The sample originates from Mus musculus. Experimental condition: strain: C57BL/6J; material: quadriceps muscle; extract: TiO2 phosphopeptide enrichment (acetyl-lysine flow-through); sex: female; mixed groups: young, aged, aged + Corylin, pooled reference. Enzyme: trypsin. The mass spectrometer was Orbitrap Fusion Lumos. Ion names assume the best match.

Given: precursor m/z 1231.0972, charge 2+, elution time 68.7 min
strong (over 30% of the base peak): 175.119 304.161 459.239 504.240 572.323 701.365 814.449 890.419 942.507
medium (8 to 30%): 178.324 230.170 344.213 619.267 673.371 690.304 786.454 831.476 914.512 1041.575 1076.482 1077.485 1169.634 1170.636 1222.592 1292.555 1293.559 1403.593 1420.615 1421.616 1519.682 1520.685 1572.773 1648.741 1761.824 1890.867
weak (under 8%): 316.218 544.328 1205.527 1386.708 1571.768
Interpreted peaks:
  175.119 y1+
  230.170 whole tag
  304.161 y2+
  316.218 a1+
  344.213 b1+
  459.239 b2+
  504.240 y4+
  544.328 a3+
  572.323 b3+
  619.267 y5+
  673.371 a4+
  690.304 y6+
  701.365 b4+
  786.454 a5+
  814.449 b5+
  890.419 y8+
  914.512 a6+
  942.507 b6+
  1041.575 b7+
  1076.482 y10+
  1077.485 y10+ iso1
  1169.634 b8+
  1170.636 b8+ iso1
  1205.527 y11+
  1222.592 p-NH3++
  1292.555 y12+
  1293.559 y12+ iso1
  1403.593 y13-NH3+
  1420.615 y13+
  1421.616 y13+ iso1
  1519.682 y14+
  1520.685 y14+ iso1
  1571.768 b12+
  1572.773 b12+ iso1
Possible sequences:
* (tmt)-NDLQ(deam)LQVQSEADSLADAEER (99%)
Precursor error: -0.8 ppm | Bonds covered: 16 of 19